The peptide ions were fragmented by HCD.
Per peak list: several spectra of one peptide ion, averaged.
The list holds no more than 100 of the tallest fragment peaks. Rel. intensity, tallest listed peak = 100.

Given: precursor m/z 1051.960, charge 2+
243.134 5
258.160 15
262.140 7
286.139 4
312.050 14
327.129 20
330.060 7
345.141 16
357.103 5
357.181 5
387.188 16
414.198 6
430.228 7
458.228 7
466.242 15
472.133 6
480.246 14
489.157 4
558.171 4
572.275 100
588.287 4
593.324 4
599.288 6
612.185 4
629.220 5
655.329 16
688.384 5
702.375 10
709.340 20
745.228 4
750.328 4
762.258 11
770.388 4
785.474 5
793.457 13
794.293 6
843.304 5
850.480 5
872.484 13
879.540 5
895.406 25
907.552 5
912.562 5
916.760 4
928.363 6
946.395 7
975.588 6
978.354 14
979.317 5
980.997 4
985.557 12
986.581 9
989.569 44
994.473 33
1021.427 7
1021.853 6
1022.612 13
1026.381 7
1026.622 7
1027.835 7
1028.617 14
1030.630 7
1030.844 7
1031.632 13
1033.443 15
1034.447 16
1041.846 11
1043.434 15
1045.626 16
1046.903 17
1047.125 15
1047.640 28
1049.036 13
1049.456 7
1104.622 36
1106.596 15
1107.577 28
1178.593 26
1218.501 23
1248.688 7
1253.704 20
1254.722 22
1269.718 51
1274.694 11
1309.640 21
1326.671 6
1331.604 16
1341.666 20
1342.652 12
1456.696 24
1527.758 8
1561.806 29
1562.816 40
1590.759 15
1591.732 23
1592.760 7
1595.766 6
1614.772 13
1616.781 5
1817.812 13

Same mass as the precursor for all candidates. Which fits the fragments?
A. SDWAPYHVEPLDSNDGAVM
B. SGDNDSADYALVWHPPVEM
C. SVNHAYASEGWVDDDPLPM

B, i.e. SGDNDSADYALVWHPPVEM. How many b and y ions does each candidate match? 0 for A, 12 for B and 1 for C.

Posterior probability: 99%
Fragment annotation:
y5: 572.275
y6: 709.340
y7: 895.406
y8: 994.473
y9: 1107.577
y10: 1178.593
y11: 1341.666
y12: 1456.696
y13: 1527.758
y14: 1614.772
b5: 489.157
b8: 762.258
b4-NH3: 357.103
b5-NH3: 472.133
b6-H2O: 558.171
b7-H2O: 629.220
b8-NH3: 745.228
b10-H2O: 978.354
b10-NH3: 979.317
parent-NH3++: 1043.434
y11 isotope: 1342.652